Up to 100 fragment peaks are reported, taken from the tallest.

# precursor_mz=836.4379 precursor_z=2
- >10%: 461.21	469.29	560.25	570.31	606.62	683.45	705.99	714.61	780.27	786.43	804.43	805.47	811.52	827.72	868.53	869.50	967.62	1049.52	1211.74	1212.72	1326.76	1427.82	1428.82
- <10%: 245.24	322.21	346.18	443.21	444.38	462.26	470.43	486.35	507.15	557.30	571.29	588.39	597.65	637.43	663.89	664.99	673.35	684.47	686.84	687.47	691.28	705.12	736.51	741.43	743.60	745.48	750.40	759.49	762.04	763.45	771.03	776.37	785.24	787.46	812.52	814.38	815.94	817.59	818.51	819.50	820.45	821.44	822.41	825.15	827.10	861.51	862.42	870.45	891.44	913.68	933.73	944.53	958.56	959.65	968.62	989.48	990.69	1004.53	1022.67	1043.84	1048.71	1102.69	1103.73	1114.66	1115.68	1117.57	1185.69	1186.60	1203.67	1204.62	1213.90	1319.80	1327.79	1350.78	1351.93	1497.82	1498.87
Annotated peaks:
- y2 +FR, 322.21
- y3 +F, 469.29
- y4 +T, 570.31
- y5 +L, 683.45
- y6 +Q, 811.52
- y7 +G, 868.53
- y8 +V, 967.62
- y9 +F, 1114.66
- y10 +P, 1211.74
- y10++, 606.62
- y11 +D, 1326.76
- y11++, 663.89
- y12 +T, 1427.82
- y12++, 714.61
- y13++ +M, 780.27
- b2 +IM, 245.24
- b3 +T, 346.18
- b4 +D, 461.21
- b7 +PFV, 804.43
- b8 +G, 861.51
- b9 +Q, 989.48
- b10 +L, 1102.69
- b11 +T, 1203.67
- b12 +F, 1350.78
- b13 +F, 1497.82
- b4-H2O, 443.21
- b6-H2O, 687.47
- b7-H2O, 786.43
- b11-H2O, 1185.69
- precursor-H2O++, 827.72
- b4 iso1, 462.26
- y3 iso1, 470.43
- y4 iso1, 571.29
- y5 iso1, 684.47
- b7-H2O iso1, 787.46
- b7 iso1, 805.47
- y6 iso1, 812.52
- b8 iso1, 862.42
- y7 iso1, 869.50
- y8 iso1, 968.62
- b10 iso1, 1103.73
- y9 iso1, 1115.68
- b11 iso1, 1204.62
- y10 iso1, 1212.72
- y11 iso1, 1327.79
- b12 iso1, 1351.93
- y12 iso1, 1428.82
- b13 iso1, 1498.87
Sequences that fit:
  IMTDPFVGQLTFFR, probability 99%
PTMs: none
Molecular formula: C79H118N18O20S
Calculated mass: 1670.8490 Da
Mass error: +7.3 ppm
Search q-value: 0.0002
Protein match: Elongation factor G (fusA, A0A1E7YXP9)
Protein's organism: Acidithiobacillus caldus
Neutral mass: 1670.861 Da

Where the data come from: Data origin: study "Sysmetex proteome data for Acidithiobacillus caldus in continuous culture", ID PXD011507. The material is from Acidithiobacillus caldus. Protease for the digest: trypsin. Fragmentation by CID; spectra measured on LTQ Orbitrap Elite. Expect fragment mass errors of up to 0.5 m/z.